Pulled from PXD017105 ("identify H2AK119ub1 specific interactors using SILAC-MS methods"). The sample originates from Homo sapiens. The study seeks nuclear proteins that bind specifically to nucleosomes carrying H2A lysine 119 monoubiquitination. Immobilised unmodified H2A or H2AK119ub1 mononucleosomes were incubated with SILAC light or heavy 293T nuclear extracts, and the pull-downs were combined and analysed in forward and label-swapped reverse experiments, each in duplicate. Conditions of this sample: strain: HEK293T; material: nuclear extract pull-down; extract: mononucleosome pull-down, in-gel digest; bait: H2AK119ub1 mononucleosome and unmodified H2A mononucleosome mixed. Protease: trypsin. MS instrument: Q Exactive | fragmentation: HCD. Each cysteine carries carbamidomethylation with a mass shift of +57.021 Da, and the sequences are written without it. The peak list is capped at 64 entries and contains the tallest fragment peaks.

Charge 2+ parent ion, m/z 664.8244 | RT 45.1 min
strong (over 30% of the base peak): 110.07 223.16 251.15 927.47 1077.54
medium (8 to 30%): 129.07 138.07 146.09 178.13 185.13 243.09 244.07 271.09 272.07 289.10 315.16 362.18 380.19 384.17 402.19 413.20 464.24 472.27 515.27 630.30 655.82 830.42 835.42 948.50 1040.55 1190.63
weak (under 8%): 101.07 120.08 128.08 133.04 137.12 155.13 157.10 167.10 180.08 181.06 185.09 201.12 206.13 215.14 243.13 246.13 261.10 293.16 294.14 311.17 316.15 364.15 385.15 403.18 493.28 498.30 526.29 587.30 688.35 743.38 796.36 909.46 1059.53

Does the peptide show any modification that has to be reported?
Yes - a heavy SILAC label on K11.

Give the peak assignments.
* 155.13 = y1
* 315.16 = y2
* 515.27 = y4
* 630.30 = y5
* 743.38 = y6
* 830.42 = y7
* 464.24 = y8++
* 1040.55 = y9
* 289.10 = b2
* 927.47 = b8
* 137.12 = y1-H2O
* 271.09 = b2-H2O
* 272.07 = b2-NH3
* 384.17 = b3-H2O
* 385.15 = b3-NH3
* 796.36 = b7-H2O
* 909.46 = b8-H2O
* 101.07 = a1
* 261.10 = a2
* 655.82 = precursor-H2O++
* 316.15 = internal SLD
* 413.20 = internal PSLD
* 526.29 = internal PSLDL
* 133.04 = Imm-C(cam)

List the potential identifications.
QCLPSLDLSCK(+8) (prob. 0.99)